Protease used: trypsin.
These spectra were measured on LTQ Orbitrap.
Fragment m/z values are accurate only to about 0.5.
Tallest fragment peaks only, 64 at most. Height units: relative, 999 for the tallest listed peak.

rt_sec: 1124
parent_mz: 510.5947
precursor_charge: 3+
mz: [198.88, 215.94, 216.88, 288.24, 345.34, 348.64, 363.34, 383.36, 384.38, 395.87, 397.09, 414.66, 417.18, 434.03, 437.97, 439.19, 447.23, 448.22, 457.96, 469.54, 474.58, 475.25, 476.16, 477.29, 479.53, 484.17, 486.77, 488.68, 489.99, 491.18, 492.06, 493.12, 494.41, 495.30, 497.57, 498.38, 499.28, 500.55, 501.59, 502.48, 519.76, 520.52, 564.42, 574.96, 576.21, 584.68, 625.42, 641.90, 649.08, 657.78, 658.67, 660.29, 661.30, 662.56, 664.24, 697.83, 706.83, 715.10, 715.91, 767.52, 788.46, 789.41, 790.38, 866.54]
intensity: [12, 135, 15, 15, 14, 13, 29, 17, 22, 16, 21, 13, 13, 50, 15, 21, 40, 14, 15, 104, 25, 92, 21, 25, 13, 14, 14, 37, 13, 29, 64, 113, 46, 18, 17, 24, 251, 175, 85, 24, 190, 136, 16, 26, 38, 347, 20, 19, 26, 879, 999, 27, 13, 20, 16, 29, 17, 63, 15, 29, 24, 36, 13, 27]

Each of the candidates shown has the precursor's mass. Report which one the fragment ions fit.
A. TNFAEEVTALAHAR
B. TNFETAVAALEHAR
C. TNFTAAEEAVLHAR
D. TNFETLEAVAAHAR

Answer B: TNFETAVAALEHAR.

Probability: 99%
Peak labels: b2 215.94, b3 363.34, y8^2 434.03, y9^2 469.54, b4-NH3 475.25, b4-NH3 isotope 476.16, y10^2 519.76, y11^2 584.68, y5 625.42, y12^2 657.78, y13^2 715.10, y7 767.52, y8 866.54